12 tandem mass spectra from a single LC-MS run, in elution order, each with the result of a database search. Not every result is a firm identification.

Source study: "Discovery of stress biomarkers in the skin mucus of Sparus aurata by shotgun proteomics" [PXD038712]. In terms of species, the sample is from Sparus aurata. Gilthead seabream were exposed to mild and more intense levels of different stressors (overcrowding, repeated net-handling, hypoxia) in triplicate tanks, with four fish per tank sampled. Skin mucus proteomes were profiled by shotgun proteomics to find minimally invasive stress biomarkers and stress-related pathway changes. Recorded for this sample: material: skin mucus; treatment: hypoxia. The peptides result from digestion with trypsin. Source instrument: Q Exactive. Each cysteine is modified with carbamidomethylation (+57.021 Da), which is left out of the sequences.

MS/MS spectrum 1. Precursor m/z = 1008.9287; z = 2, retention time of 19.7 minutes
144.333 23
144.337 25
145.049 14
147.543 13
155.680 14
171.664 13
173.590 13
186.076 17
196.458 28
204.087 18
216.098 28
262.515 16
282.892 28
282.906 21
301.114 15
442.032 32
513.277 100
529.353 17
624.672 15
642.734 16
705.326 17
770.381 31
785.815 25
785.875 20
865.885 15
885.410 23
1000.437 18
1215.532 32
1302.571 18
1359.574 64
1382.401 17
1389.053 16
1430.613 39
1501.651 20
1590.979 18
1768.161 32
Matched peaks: b_2 at 216.098, internal QGD at 301.114, y_5 at 513.277, y_7 at 770.381, y_8 at 885.410, y_9 at 1000.437, y_11 at 1215.532, y_12 at 1302.571, y_13 at 1359.574, y_14 at 1430.613, y_15 at 1501.651
Proposed peptide: SQQGDAAGSSQDDEQPGPSR (99%)
Calculated monoisotopic mass: 2015.8417 Da; Error: +0.6 ppm; Taxon: Sparus aurata; Residues whose order the peaks leave open: S1-Q2, Q3-D5, S10-Q11, E14-Q15, P16-R20

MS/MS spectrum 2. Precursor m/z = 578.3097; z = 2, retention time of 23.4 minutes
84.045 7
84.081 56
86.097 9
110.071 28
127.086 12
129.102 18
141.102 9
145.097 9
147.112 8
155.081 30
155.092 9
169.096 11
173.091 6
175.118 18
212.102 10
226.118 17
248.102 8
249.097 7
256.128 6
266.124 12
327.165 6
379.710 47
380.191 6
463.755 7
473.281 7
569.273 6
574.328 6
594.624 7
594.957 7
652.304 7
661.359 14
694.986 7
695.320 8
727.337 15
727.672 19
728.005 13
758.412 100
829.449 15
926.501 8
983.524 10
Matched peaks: Q-NH3 immonium at 84.045, L/I immonium at 86.097, internal PA-CO at 141.102, a_2 at 145.097, b_2-H2O at 155.081, internal PA at 169.096, b_2 at 173.091, y_1 at 175.118, b_3-H2O at 212.102, internal GPA at 226.118, internal TGP at 256.128, b_4 at 327.165, y_7++ at 379.710, b_5-H2O at 380.191, y_9++ at 463.755, y_4 at 473.281, y_5 at 574.328, y_6 at 661.359, y_7 at 758.412, y_8 at 829.449, y_9 at 926.501, y_10 at 983.524
Proposed peptide: ATGPAPSTGQIR (99%)
Calculated monoisotopic mass: 1154.6044 Da; Error: +0.4 ppm; Taxon: Sparus aurata; Residues whose order the peaks leave open: A1-T2, G9-I11

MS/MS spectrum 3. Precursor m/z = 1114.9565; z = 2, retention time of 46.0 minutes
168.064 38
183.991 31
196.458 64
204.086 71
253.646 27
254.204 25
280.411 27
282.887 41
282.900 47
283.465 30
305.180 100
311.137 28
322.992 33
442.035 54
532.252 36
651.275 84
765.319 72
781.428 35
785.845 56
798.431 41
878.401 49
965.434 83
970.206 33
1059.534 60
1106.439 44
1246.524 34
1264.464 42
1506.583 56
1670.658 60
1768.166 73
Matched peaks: y_3 at 305.180, y_6 at 651.275, y_7 at 765.319, y_8 at 878.401, y_9 at 965.434, precursor-NH3++ at 1106.439, b_11 at 1264.464, y_13 at 1506.583
Proposed peptide: AAGSCLYDECHSLNGCETGK (90%)
Calculated monoisotopic mass: 2227.8933 Da; Error: +2.3 ppm; Taxon: Sparus aurata; Residues whose order the peaks leave open: A1-Y7, D8-H11, G15-E17, T18-K20

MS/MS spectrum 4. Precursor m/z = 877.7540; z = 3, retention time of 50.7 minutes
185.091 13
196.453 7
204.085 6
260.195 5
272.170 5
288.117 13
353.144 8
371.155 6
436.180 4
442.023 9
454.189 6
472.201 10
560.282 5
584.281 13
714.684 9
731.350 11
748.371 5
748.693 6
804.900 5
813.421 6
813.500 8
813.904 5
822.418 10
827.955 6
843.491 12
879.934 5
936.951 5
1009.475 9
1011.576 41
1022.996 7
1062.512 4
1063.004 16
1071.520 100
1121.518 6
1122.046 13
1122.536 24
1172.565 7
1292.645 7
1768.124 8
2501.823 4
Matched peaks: internal SP at 185.091, y_2 at 272.170, b_3 at 288.117, b_4-H2O at 371.155, b_5-H2O at 472.201, y_15-NH3++ at 813.904, y_15++ at 822.418, y_16++ at 879.934, y_17++ at 936.951, y_19++ at 1022.996, y_20-H2O++ at 1062.512, y_20-NH3++ at 1063.004, y_20++ at 1071.520, y_21++ at 1122.046, y_22++ at 1172.565
Proposed peptide: ADTTTPTANDQLSESSPVSAETRPR (90%)
Calculated monoisotopic mass: 2630.2420 Da; Error: -0.7 ppm; Taxon: Sparus aurata; Residues whose order the peaks leave open: A1-T3, T7-A8, Q11-R23, P24-R25

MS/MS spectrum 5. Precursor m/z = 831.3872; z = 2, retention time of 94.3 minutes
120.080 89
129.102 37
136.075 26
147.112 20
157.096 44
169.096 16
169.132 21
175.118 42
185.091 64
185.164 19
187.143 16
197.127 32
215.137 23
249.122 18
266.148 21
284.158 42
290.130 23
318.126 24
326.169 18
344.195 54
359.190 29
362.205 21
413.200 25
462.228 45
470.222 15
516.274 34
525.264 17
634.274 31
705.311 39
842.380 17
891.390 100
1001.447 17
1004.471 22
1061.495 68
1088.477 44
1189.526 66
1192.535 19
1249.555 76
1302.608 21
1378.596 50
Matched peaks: a_2 at 157.096, internal PV-CO at 169.132, y_1 at 175.118, b_2 at 185.091, internal PV at 197.127, b_3-H2O at 266.148, b_3 at 284.158, internal PVE at 326.169, b_4 at 413.200, y_4 at 462.228, b_5 at 470.222, y_6 at 634.274, y_7 at 705.311, y_8 at 891.390, y_9 at 1004.471, y_10 at 1061.495, y_11 at 1192.535, y_12 at 1249.555, y_13 at 1378.596
Proposed peptide: SPVEGMGIWAGDSAER (99%)
Calculated monoisotopic mass: 1660.7515 Da; Error: +5.0 ppm; Taxon: Sparus aurata; Residues whose order the peaks leave open: S1-P2, G11-D12, S13-E15

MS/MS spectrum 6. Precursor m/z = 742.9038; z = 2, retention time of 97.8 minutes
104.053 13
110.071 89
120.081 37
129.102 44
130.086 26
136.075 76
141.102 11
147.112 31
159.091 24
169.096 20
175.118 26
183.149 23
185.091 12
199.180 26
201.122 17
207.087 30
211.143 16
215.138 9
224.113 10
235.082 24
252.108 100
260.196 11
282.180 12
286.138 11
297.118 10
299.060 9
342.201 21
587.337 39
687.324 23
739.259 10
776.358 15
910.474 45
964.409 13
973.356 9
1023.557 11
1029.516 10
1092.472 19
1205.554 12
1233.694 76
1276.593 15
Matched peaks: H immonium at 110.071, Y immonium at 136.075, y_1 at 175.118, internal PL-CO at 183.149, internal PL at 211.143, a_2 at 224.113, b_2-NH3 at 235.082, b_2 at 252.108, y_7 at 910.474, y_8 at 1023.557, y_10 at 1233.694
Proposed peptide: HNPLLPVVYNYR (90%)
Calculated monoisotopic mass: 1483.7936 Da; Error: -0.4 ppm; Taxon: Sparus aurata; Residues whose order the peaks leave open: H1-N2, P3-L4, P6-Y11

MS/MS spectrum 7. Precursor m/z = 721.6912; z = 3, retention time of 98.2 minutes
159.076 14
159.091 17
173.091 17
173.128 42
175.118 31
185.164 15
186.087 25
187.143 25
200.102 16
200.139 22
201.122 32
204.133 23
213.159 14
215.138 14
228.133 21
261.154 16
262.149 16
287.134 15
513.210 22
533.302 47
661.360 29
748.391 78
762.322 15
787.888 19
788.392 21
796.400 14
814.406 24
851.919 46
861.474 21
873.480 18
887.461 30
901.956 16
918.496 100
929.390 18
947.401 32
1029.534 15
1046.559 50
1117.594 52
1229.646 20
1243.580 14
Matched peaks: internal TG at 159.076, internal LS-CO at 173.128, y_1 at 175.118, internal GQ at 186.087, internal TI-CO at 187.143, internal AQ at 200.102, a_2 at 200.139, internal LS at 201.122, internal TI at 215.138, b_2 at 228.133, y_2 at 262.149, internal TGQ at 287.134, b_6-NH3 at 513.210, y_5 at 533.302, y_6 at 661.360, y_7 at 748.391, b_8 at 762.322, y_8 at 861.474, y_9 at 918.496, b_10-H2O at 929.390, b_10 at 947.401, y_10-NH3 at 1029.534, y_10 at 1046.559, y_11 at 1117.594
Proposed peptide: QVGMGGMTGQVAQGLSQGTISR (99%)
Calculated monoisotopic mass: 2162.0572 Da; Error: -2.5 ppm; Taxon: Sparus aurata; Residues whose order the peaks leave open: Q1-V2, G3-T8, G9-Q10, G18-I20

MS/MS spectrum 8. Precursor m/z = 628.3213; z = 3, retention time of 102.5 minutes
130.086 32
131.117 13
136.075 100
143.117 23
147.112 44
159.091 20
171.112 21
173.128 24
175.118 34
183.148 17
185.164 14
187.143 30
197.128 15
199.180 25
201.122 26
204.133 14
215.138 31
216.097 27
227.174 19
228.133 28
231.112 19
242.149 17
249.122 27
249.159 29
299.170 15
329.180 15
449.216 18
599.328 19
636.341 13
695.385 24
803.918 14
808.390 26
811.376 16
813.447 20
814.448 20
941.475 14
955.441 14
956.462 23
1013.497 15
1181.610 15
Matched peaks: y_1-NH3 at 130.086, y_1 at 147.112, y_2 at 204.133, a_2 at 249.122, y_4 at 449.216, b_5-H2O at 599.328, y_15++ at 803.918, y_7 at 811.376
Proposed peptide: EFALRPITSGSFQMNGK (90%)
Calculated monoisotopic mass: 1881.9407 Da; Error: +0.7 ppm; Taxon: Sparus aurata; Residues whose order the peaks leave open: E1-F2, A3-G10, S11-Q13, M14-N15

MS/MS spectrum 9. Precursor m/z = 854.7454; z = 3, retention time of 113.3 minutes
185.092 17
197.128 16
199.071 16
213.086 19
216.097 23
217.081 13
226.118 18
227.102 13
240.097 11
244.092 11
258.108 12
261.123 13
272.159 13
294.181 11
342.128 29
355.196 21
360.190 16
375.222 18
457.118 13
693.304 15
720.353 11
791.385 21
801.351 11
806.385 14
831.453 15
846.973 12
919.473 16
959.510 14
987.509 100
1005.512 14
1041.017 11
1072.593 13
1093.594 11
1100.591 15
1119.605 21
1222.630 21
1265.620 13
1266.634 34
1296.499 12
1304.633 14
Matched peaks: b_2-H2O at 199.071, b_2 at 217.081, internal PVAS at 355.196, internal PYV at 360.190, y_7 at 720.353, y_8 at 791.385, y_10 at 987.509, y_11 at 1100.591
Proposed peptide: [Acetyl]-SSEQQTDTPSPYVLPVASQGSDVK (60%); alternatively none of these (40%)

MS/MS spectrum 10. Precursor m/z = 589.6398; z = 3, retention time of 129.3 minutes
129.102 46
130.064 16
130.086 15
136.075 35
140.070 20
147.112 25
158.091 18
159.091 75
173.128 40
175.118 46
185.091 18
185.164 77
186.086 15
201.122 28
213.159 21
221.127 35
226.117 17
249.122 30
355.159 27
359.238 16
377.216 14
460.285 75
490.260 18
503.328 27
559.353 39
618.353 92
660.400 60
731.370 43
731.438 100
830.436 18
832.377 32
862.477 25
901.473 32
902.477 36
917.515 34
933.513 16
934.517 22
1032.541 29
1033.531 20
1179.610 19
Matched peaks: y_1-H2O at 129.102, y_1-NH3 at 130.086, y_1 at 147.112, W immonium at 159.091, y_4 at 503.328, y_5 at 618.353, y_6 at 731.438, b_8-H2O at 832.377, y_7 at 917.515, y_8 at 1032.541, y_9 at 1179.610
Proposed peptide: QTSASLFDWIDVTRK (99%)
Calculated monoisotopic mass: 1765.8999 Da; Error: -1.3 ppm; Taxon: Sparus aurata; Residues whose order the peaks leave open: Q1-L6, V12-R14
Apparently also in the isolation window: KFTPQEVAMATVTALR, charge 3, m/z 588.32; its peaks: y_1 at 175.118, y_3 at 359.238, b_3 at 377.216, y_4 at 460.285, y_5 at 559.353, y_6 at 660.400, b_6 at 731.370, b_7 at 830.436, y_8 at 862.477, b_8 at 901.473, y_9 at 933.513

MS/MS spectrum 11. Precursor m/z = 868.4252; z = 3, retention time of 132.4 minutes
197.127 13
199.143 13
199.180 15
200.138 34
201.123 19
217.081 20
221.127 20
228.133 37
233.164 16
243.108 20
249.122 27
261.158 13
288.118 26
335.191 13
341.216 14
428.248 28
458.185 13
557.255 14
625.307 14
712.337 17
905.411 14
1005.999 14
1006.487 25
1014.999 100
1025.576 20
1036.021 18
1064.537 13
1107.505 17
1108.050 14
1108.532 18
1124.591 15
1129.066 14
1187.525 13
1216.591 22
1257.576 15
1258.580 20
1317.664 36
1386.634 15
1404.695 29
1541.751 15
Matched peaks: b_3 at 288.118, y_3 at 335.191, b_5-H2O at 458.185, b_6-H2O at 557.255, internal PLNYH at 625.307, internal PLNYHS at 712.337, y_18-H2O++ at 1005.999, y_18-NH3++ at 1006.487, y_18++ at 1014.999, y_19++ at 1064.537, y_20++ at 1108.050, y_12 at 1317.664, y_13 at 1404.695
Proposed peptide: TADTSVPLNYHSPSAEVEAWLTSK (90%)
Calculated monoisotopic mass: 2602.2551 Da; Error: -0.5 ppm; Taxon: Sparus aurata; Residues whose order the peaks leave open: T1-D3, P7-H11, P13-L21, T22-K24

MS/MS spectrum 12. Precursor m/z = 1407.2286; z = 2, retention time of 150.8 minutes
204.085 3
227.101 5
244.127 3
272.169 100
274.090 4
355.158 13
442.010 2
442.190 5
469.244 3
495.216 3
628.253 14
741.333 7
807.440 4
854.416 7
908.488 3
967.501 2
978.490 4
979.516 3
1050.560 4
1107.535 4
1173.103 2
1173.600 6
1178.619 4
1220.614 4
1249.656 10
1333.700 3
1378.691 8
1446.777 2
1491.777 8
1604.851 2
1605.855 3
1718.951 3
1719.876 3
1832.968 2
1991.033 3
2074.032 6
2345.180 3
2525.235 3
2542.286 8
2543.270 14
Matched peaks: internal PE at 227.101, internal AAT at 244.127, y_2 at 272.169, internal PEQ at 355.158, internal PEQS at 442.190, b_4 at 469.244, internal PEQSAD at 628.253, y_7 at 807.440, y_8 at 908.488, y_9 at 979.516, y_10 at 1050.560, y_22++ at 1173.103, y_22++ isotope at 1173.600, y_11 at 1178.619, y_12 at 1249.656, y_13 at 1378.691, y_14 at 1491.777, y_15 at 1604.851, y_15 isotope at 1605.855, y_17 at 1832.968, y_19 at 1991.033, y_22 at 2345.180, b_24-NH3 at 2525.235, b_24 at 2542.286, b_24 isotope at 2543.270
Proposed peptide: [Gln->pyro-Glu]-QMLLPEQSADLLLEAQAATGHIIDPR (99%)
Calculated monoisotopic mass: 2812.4429 Da; Error: -0.1 ppm; Taxon: Sparus aurata; Residues whose order the peaks leave open: Q1-L4, P5-Q7, S8-A9, D10-L11, G20-D24, P25-R26